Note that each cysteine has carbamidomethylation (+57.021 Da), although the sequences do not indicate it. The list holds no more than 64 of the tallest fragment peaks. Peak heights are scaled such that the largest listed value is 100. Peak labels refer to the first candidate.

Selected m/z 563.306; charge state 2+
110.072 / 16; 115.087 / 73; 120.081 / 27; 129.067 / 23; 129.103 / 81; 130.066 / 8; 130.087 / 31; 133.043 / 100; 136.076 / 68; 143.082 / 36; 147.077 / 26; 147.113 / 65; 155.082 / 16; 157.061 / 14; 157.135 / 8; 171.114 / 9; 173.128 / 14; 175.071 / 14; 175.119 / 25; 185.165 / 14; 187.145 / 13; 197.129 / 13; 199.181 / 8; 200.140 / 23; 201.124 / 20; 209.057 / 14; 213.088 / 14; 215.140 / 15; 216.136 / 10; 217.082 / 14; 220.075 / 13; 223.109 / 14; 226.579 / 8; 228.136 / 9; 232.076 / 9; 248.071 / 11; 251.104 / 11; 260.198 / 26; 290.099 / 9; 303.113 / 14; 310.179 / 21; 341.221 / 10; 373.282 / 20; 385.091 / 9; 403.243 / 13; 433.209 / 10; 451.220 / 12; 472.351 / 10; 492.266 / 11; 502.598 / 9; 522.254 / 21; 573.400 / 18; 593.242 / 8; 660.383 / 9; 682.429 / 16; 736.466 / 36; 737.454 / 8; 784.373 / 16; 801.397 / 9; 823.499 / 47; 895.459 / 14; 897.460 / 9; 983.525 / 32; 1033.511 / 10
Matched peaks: y(1) +K = 147.113; y(2) +I = 260.198; y(3) +I = 373.282; y(4) +V = 472.351; y(5) +T = 573.400; y(6) +Y = 736.466; y(7) +S = 823.499; y(8) +C = 983.525; y(8)++ = 492.266; b(2) +AA = 143.082; b(3) +C = 303.113; y(1)-H2O = 129.103; y(1)-NH3 = 130.087; y(7)-H2O++ = 403.243; a(2) = 115.087; SYTV internal = 451.220; imm. C(cam) = 133.043; imm. Y = 136.076
Potential peptides:
  AACSYTVIIK - 99%
Modified residues: only the fixed ones | Molecular formula: C50H84N12O15S | Matched intensity: 53% | Cleavages seen: 8 of 9 | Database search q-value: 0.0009 | From protein: Embryo-specific protein ATS3A (ATS3A, Q681K2) | Residues whose order the peaks leave open: none

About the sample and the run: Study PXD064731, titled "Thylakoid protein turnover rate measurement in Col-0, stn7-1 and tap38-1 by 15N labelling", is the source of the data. The sample comes from Arabidopsis thaliana. The sample: strain: Col-0; genotype: wild type; treatment: 15N metabolic labelling. Enzymatic digestion was performed using trypsin. The mass spectrometer used was Orbitrap Exploris 240, with HCD as the fragmentation method.